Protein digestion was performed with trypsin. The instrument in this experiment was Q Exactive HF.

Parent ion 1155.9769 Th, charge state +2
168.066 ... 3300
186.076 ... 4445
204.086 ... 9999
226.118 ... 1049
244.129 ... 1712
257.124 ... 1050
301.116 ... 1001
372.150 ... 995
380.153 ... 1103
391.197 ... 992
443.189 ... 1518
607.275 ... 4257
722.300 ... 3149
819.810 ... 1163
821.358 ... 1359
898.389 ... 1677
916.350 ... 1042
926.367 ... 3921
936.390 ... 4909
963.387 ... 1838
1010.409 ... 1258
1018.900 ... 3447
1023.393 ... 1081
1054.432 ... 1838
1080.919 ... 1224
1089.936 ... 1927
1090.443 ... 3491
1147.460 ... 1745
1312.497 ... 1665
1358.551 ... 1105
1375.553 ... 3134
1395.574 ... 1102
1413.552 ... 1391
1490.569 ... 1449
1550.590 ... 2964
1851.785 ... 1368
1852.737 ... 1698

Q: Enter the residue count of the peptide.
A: Number of residues: 21.

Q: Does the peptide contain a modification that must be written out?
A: Yes. Modification entry: carbamidomethylation on C10.

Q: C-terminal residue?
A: Asparagine (N)

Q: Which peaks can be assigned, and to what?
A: {"898.39": "y9", "1375.55": "y13", "1490.57": "y14", "244.13": "b2", "391.20": "b3", "607.28": "b5", "722.30": "b6", "821.36": "b7", "936.39": "b8", "1312.50": "b11", "1413.55": "b12", "1550.59": "b13", "926.37": "b16^2+", "1018.90": "b18^2+", "1054.43": "b19^2+", "1089.94": "b20^2+", "257.12": "y3-H2O", "443.19": "y5-NH3", "1358.55": "y13-NH3", "226.12": "b2-H2O", "1010.41": "b18-NH3^2+", "1147.46": "precursor-NH3^2+", "301.12": "internal DGQ", "372.15": "internal DGQA", "1090.44": "b20^2+ isotope"}

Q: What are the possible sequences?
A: KDFTDDVDSC(+57.02)ETHSVDGQAAN
Certainty: 99%

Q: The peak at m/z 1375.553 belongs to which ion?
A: That's y13 at m/z 1375.553, in other words the last 13 residues (SCETHSVDGQAAN), charge 1+.